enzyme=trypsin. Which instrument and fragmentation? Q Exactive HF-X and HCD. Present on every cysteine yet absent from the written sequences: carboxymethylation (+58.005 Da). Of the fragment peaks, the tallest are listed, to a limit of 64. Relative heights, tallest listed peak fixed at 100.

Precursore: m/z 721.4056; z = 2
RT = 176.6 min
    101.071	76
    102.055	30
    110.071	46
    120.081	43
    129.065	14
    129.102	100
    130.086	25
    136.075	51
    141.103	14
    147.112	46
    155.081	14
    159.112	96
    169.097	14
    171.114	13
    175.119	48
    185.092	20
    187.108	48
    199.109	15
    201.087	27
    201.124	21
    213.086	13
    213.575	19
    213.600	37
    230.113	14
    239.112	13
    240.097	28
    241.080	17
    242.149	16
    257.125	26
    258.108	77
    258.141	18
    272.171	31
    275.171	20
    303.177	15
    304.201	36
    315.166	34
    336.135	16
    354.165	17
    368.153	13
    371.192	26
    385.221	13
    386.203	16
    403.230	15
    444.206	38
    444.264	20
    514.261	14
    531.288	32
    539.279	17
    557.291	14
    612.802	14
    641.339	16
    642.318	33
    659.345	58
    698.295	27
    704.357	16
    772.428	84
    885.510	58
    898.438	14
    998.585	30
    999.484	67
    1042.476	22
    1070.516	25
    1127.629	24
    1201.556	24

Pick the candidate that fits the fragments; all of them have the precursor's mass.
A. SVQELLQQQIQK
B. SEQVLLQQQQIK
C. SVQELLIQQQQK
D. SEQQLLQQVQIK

Best fit: C

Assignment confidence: 99%
Interpreted peaks: imm(Q) at 101.07, imm(E) at 102.06, y1-H2O+ at 129.10, y1-NH3+ at 130.09, y1+ at 147.11, a2+ at 159.11, b2-H2O+ at 169.10, b2+ at 187.11, y2-NH3+ at 258.14, y2+ at 275.17, b3+ at 315.17, internal QEL at 371.19, y3-H2O+ at 385.22, y3-NH3+ at 386.20, y3+ at 403.23, b4+ at 444.21, y4-NH3+ at 514.26, y4+ at 531.29, b5-H2O+ at 539.28, b5+ at 557.29, y5-NH3+ at 642.32, y5+ at 659.35, y6+ at 772.43, y7+ at 885.51, y8+ at 998.59, y9+ at 1127.63